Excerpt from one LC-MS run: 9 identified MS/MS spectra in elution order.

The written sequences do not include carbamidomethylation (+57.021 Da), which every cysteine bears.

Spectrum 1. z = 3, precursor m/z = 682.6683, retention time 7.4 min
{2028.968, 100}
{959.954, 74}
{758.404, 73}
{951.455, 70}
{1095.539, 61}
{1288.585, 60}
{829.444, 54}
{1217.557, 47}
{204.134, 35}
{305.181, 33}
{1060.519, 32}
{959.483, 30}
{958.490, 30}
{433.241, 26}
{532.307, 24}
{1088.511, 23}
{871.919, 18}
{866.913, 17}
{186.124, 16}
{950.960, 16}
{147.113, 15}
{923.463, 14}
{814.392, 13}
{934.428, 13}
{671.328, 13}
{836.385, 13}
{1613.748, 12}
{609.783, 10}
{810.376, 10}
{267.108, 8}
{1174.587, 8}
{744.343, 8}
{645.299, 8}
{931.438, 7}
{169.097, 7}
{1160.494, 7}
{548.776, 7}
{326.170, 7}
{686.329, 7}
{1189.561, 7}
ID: KGELEEQHHEAPEVGATGK (firm)
Formula: C86H136N26O32; Matched intensity: 66%; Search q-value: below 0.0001
Marked peaks:
* 147.113 = y1
* 169.097 = b2-NH3
* 186.124 = b2
* 204.134 = y2
* 267.108 = int(HE)
* 305.181 = y3
* 326.170 = int(PEV)
* 433.241 = y5
* 532.307 = y6
* 686.329 = b6
* 758.404 = y8
* 814.392 = b7
* 829.444 = y9
* 923.463 = a8
* 934.428 = b8-NH3
* 951.455 = b8
* 958.490 = y10
* 1060.519 = a9
* 1088.511 = b9
* 1095.539 = y11
* 1189.561 = a10
* 1217.557 = b10
* 1288.585 = b11
* 1613.748 = b14

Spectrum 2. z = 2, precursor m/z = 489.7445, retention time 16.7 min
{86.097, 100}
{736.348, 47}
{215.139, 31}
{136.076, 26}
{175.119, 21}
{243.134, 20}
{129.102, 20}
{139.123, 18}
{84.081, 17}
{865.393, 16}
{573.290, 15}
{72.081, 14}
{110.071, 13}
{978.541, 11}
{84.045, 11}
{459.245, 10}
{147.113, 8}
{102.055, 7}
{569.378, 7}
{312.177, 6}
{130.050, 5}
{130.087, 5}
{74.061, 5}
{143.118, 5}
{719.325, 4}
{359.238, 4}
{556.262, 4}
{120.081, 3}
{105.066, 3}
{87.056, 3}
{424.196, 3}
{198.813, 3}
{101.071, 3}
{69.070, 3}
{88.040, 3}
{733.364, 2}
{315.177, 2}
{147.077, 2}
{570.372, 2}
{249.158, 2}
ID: IEYNFHR (firm)
Formula: C45H63N13O12; Matched intensity: 71%; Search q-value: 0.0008
Marked peaks:
* 84.045 = immonium E-H2O
* 86.097 = immonium L/I
* 87.056 = immonium N
* 102.055 = immonium E
* 110.071 = immonium H
* 120.081 = immonium F
* 136.076 = immonium Y
* 175.119 = y1
* 215.139 = a2
* 243.134 = b2
* 312.177 = y2
* 424.196 = y6-H2O^2+
* 459.245 = y3
* 556.262 = y4-NH3
* 573.290 = y4
* 719.325 = y5-NH3
* 736.348 = y5
* 865.393 = y6

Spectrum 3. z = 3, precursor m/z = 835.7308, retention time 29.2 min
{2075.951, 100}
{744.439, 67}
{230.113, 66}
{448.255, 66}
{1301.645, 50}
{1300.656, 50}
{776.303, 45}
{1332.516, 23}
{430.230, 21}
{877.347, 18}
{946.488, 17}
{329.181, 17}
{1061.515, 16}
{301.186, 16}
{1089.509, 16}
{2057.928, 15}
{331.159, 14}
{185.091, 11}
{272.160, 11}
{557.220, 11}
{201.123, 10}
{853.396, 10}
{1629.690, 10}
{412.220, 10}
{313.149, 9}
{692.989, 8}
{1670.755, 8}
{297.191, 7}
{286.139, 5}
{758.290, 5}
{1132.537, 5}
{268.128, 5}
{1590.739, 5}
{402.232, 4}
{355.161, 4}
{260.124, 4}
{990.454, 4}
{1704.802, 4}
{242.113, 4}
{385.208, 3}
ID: SAAVTPSTSNSSDPAADSDPAKPGFK (good)
Formula: C105H165N29O42; Matched intensity: 68%; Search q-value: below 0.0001
Marked peaks:
* 185.091 = int(PS)
* 201.123 = int(VT)
* 230.113 = b3
* 268.128 = int(TPS-H2O)
* 272.160 = int(AVT)
* 286.139 = int(TPS)
* 297.191 = int(PAK)
* 301.186 = a4
* 329.181 = b4
* 355.161 = int(DPAA)
* 385.208 = int(VTPS)
* 402.232 = a5
* 412.220 = b5-H2O
* 430.230 = b5
* 448.255 = y4
* 557.220 = int(PAADSD)
* 744.439 = y7
* 1061.515 = y10
* 1300.656 = y13
* 1629.690 = b18-NH3
* 2057.928 = b22
* 2075.951 = y21

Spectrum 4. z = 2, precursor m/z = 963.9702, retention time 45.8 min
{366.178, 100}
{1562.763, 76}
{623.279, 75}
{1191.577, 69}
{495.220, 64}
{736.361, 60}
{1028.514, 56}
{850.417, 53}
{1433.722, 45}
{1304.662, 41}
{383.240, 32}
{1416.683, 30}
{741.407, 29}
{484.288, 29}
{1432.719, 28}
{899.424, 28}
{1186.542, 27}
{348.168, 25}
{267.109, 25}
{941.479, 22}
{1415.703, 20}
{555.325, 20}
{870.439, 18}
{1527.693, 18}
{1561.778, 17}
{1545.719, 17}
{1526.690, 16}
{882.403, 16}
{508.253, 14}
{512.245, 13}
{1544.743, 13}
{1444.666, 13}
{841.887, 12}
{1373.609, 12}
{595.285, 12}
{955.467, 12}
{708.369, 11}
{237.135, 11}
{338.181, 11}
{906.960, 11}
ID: DIHEQLYSAEWATHVK (firm)
Formula: C87H127N23O27; Matched intensity: 78%; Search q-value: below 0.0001
Marked peaks:
* 237.135 = int(HV)
* 267.109 = int(HE)
* 338.181 = a3
* 348.168 = b3-H2O
* 366.178 = b3
* 383.240 = y3
* 484.288 = y4
* 495.220 = b4
* 508.253 = int(IHEQ)
* 555.325 = y5
* 595.285 = a5
* 623.279 = b5
* 708.369 = a6
* 736.361 = b6
* 741.407 = y6
* 870.439 = y7
* 882.403 = b7-NH3
* 899.424 = b7
* 941.479 = y8
* 1028.514 = y9
* 1186.542 = b10
* 1191.577 = y10
* 1304.662 = y11
* 1415.703 = y12-NH3
* 1432.719 = y12
* 1433.722 = y12 isotope
* 1526.690 = b13-H2O
* 1527.693 = b13-H2O isotope
* 1544.743 = y13-NH3

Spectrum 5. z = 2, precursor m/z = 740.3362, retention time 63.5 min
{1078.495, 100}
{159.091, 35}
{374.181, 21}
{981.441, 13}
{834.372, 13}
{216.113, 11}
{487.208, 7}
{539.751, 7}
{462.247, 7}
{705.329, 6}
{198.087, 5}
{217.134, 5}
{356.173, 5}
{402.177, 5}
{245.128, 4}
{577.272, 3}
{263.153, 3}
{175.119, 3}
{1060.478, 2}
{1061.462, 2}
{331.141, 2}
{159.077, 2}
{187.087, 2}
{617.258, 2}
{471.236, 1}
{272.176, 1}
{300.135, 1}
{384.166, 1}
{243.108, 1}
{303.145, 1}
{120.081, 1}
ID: ASGWPFEQDTWR (firm)
Formula: C68H90N18O20; Matched intensity: 87%; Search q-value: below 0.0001
Marked peaks:
* 120.081 = immonium F
* 159.077 = b2
* 159.091 = immonium W
* 175.119 = y1
* 198.087 = b3-H2O
* 217.134 = int(PF-CO)
* 245.128 = int(PF)
* 331.141 = int(SGW)
* 374.181 = a4
* 384.166 = b4-H2O
* 402.177 = b4
* 462.247 = y3
* 539.751 = y8^2+
* 577.272 = y4
* 617.258 = int(PFEQD)
* 705.329 = y5
* 834.372 = y6
* 981.441 = y7
* 1060.478 = y8-H2O
* 1061.462 = y8-NH3
* 1078.495 = y8

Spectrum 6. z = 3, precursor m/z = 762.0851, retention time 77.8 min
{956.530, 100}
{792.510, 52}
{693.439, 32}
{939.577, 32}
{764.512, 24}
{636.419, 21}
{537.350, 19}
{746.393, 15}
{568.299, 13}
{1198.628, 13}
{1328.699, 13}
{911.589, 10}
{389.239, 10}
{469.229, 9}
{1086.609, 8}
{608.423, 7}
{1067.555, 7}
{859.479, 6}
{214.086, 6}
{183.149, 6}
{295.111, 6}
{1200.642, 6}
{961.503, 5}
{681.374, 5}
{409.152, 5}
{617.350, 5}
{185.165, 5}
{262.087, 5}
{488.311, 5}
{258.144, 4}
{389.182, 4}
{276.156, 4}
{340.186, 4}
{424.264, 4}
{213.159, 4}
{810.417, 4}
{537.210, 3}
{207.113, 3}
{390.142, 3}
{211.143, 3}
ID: RGPLLVGVFM[+15.9949]NQPIEEVLEK (firm)
Formula: C103H170N26O30S; Matched intensity: 92%; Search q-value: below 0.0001
Marked peaks:
* 183.149 = int(PL-CO)
* 185.165 = int(LV-CO)
* 211.143 = int(PL)
* 213.159 = int(LV)
* 258.144 = y2-H2O
* 262.087 = int(M[+15.9949]N)
* 276.156 = y2
* 295.111 = int(FM[+15.9949])
* 340.186 = int(PIE)
* 389.239 = y3
* 390.142 = int(M[+15.9949]NQ)
* 409.152 = int(FM[+15.9949]N)
* 424.264 = b4
* 469.229 = int(PIEE)
* 488.311 = y4
* 537.210 = int(FM[+15.9949]NQ)
* 537.350 = b5
* 568.299 = int(PIEEV)
* 608.423 = a6
* 617.350 = y5
* 636.419 = b6
* 693.439 = b7
* 746.393 = y6
* 764.512 = a8
* 792.510 = b8
* 859.479 = y7
* 939.577 = b9
* 956.530 = y8
* 1067.555 = y9-NH3
* 1086.609 = b10
* 1198.628 = y10
* 1200.642 = b11
* 1328.699 = b12

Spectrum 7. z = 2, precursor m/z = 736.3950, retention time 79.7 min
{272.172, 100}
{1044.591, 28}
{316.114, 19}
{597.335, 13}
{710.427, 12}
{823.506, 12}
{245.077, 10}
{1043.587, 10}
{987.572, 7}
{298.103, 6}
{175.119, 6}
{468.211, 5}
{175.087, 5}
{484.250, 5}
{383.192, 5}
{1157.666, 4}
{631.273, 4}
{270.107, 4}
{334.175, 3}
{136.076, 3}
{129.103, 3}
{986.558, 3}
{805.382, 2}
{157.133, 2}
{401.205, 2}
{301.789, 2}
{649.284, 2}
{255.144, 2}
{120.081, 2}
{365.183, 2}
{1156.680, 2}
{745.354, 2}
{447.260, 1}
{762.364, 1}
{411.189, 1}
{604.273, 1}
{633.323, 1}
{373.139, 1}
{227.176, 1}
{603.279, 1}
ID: EDAIGYLILPDPR (firm)
Formula: C67H106N16O21; Matched intensity: 75%; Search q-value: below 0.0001
Marked peaks:
* 136.076 = immonium Y
* 175.119 = y1
* 227.176 = int(LI)
* 245.077 = b2
* 255.144 = y2-NH3
* 272.172 = y2
* 298.103 = b3-H2O
* 316.114 = b3
* 334.175 = int(IGY)
* 411.189 = b4-H2O
* 447.260 = int(IGYL)
* 468.211 = b5-H2O
* 484.250 = y4
* 597.335 = y5
* 631.273 = b6-H2O
* 649.284 = b6
* 710.427 = y6
* 762.364 = b7
* 823.506 = y7
* 986.558 = y8
* 1043.587 = y9
* 1156.680 = y10

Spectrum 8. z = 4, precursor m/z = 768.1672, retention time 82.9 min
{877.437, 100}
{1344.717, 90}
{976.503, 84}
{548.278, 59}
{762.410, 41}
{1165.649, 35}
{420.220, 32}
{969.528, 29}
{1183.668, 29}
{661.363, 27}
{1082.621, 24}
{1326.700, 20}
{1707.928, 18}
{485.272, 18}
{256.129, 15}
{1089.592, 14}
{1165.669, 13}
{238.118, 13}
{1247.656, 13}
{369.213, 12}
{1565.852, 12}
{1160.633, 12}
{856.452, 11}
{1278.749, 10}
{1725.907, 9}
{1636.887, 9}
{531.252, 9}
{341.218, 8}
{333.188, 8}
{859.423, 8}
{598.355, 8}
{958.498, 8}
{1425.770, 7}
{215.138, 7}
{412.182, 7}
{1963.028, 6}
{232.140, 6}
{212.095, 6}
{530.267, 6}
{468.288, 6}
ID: VSANLKDQLLTIEGTAAPSAIVDTIQSTGR (firm)
Formula: C131H225N37O47; Matched intensity: 92%; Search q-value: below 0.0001
Marked peaks:
* 215.138 = int(LT)
* 232.140 = y2
* 238.118 = int(APS-H2O)
* 256.129 = int(APS)
* 333.188 = y3
* 369.213 = int(PSAI)
* 420.220 = y4
* 485.272 = b5
* 530.267 = y5-H2O
* 531.252 = y5-NH3
* 548.278 = y5
* 661.363 = y6
* 762.410 = y7
* 856.452 = b8
* 859.423 = y8-H2O
* 877.437 = y8
* 958.498 = y9-H2O
* 969.528 = b9
* 976.503 = y9
* 1082.621 = b10
* 1089.592 = y10
* 1160.633 = y11
* 1165.649 = b11-H2O
* 1183.668 = b11
* 1247.656 = y12
* 1278.749 = b12-H2O
* 1326.700 = y13-H2O
* 1344.717 = y13
* 1565.852 = b15-H2O
* 1636.887 = b16-H2O
* 1707.928 = b17-H2O

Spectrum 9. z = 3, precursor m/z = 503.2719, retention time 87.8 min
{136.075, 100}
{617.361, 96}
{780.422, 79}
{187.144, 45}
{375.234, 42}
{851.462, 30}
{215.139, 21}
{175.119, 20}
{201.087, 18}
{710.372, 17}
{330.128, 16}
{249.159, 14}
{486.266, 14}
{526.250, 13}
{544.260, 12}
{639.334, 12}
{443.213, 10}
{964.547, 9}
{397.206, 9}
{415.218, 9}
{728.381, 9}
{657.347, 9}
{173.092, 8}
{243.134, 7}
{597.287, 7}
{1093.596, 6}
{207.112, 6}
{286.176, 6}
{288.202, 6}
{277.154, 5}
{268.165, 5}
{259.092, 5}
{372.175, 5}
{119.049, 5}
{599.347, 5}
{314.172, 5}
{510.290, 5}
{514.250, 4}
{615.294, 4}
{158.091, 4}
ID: TLAEELAYLESLR (firm)
Formula: C67H110N16O23; Matched intensity: 96%; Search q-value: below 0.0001
Marked peaks:
* 136.075 = immonium Y
* 158.091 = y1-NH3
* 173.092 = int(AE-CO)
* 175.119 = y1
* 187.144 = a2
* 201.087 = int(AE)
* 215.139 = b2
* 243.134 = int(EL)
* 249.159 = int(YL-CO)
* 259.092 = int(EE)
* 268.165 = b3-H2O
* 277.154 = int(YL)
* 286.176 = b3
* 288.202 = y2
* 314.172 = int(LAE)
* 330.128 = int(AEE)
* 372.175 = int(EEL)
* 375.234 = y3
* 397.206 = b4-H2O
* 415.218 = b4
* 443.213 = int(LAEE)
* 486.266 = y4-H2O
* 526.250 = b5-H2O
* 544.260 = b5
* 599.347 = y5-H2O
* 617.361 = y5
* 639.334 = b6-H2O
* 657.347 = b6
* 710.372 = b7-H2O
* 728.381 = b7
* 780.422 = y6
* 851.462 = y7
* 964.547 = y8
* 1093.596 = y9

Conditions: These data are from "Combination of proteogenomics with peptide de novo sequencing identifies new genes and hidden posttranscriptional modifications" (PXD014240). Sample: Sordaria macrospora. Mycelium ground in liquid nitrogen, buffer extraction, ethanol precipitation, trypsin or GluC digestion; fractionated peptides on Ultimate 3000 nanoLC with Q Exactive HF, or unfractionated on Orbitrap Fusion Lumos for label-free quantification and PRM; PEAKS searches. The sample: strain: R19027 (wild type); genotype: wild type; genome: PRJNA391581; material: mycelium; time: 7 days; medium: BMM liquid medium; method: trypsin digestion, pH 8. Protease for the digest: trypsin.